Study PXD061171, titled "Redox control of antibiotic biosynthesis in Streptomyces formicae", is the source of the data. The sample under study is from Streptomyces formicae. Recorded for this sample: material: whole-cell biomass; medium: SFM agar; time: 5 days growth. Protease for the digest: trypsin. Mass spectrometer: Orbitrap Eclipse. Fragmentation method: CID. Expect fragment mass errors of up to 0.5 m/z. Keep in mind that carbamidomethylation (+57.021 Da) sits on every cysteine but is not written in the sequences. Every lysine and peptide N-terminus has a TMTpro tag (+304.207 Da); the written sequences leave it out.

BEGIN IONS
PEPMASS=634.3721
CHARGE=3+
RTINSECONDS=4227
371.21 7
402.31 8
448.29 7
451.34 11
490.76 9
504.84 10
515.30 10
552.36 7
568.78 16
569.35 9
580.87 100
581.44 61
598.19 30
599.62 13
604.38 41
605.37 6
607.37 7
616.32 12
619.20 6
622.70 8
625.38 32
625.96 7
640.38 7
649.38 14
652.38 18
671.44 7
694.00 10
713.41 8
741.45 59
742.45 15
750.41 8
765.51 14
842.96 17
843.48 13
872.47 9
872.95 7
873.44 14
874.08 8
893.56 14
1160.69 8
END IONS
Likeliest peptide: LADHPGIQLHLIGGR (prob. 99%)
Calculated monoisotopic mass: 1900.0968 Da; Share of listed intensity explained: 61%; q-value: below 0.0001; Protein match: Lactose phosphotransferase system repressor (KY5_3406c, A0A291QAE9); Protein positions: 130-144; Order not fixed by the main ion series: L1-D3, P5-G6, I12-R15
Fragment annotation:
371.21	b4++
402.31	y4
448.29	b6++
504.84	b7++
515.30	y5
568.78	b8++
580.87	y11++
604.38	b3
605.37	b3 isotope
616.32	b9-H2O++
625.38	b9++
640.38	y12-H2O++
649.38	y12++
652.38	y6
694.00	b10++
713.41	a4
741.45	b4
750.41	b11++
765.51	y7
893.56	y8
1160.69	y11